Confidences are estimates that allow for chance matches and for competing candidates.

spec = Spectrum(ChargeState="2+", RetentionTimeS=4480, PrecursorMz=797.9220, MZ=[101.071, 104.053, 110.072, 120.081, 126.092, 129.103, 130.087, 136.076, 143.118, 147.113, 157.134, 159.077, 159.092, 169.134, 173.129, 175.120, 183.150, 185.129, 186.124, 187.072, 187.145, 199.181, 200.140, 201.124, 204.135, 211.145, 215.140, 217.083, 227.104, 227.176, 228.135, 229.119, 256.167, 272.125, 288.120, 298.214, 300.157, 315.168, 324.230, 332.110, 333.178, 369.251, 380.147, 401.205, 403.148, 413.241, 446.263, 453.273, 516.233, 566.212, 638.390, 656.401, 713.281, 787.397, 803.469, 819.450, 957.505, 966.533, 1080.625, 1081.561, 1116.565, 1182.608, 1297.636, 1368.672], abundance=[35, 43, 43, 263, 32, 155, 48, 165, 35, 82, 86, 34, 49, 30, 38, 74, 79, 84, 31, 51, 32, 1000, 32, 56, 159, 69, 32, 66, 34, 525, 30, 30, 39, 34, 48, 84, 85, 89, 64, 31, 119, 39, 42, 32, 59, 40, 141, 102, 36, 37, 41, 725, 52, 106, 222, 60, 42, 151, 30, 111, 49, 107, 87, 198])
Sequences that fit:
1. ILADTDYFPLLEGK | 0.99
Modifications: none | Theoretical neutral mass: 1593.8290 Da | Share of listed intensity explained: 83% | Cleavages seen: 11 of 13 | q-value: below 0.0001 | Precursor neutral mass: 1593.829 Da
Peak labels:
immonium F: 120.081
y(1)-H2O: 129.103
y(1)-NH3: 130.087
immonium Y: 136.076
y(1): 147.113
int(LA-CO): 157.134
int(AD-CO): 159.077
int(PL-CO): 183.150
int(LA): 185.129
y(2)-H2O: 186.124
int(AD): 187.072
a(2): 199.181
y(2): 204.135
int(PL): 211.145
int(DT): 217.083
b(2): 227.176
int(ADT): 288.120
b(3): 298.214
int(LAD): 300.157
y(3)-H2O: 315.168
int(PLL): 324.230
int(DTD): 332.110
y(3): 333.178
int(TDY): 380.147
int(LADT): 401.205
int(ADTD): 403.148
b(4): 413.241
y(4): 446.263
int(PLLE): 453.273
y(6)-H2O: 638.390
y(6): 656.401
y(7): 803.469
y(8): 966.533
y(9): 1081.561
y(10): 1182.608
y(11): 1297.636
y(12): 1368.672

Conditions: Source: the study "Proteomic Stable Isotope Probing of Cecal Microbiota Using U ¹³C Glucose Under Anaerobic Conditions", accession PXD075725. Sample details: organism: mouse cecal microbiota; treatment: 100% U-13C glucose labelling; medium: deoxygenated M9 medium with 0.3 g/L sodium thioglycolate; setting: anaerobic incubation. Protein digestion was performed with trypsin. The instrument in this experiment was Orbitrap Fusion Lumos; ions were fragmented by HCD.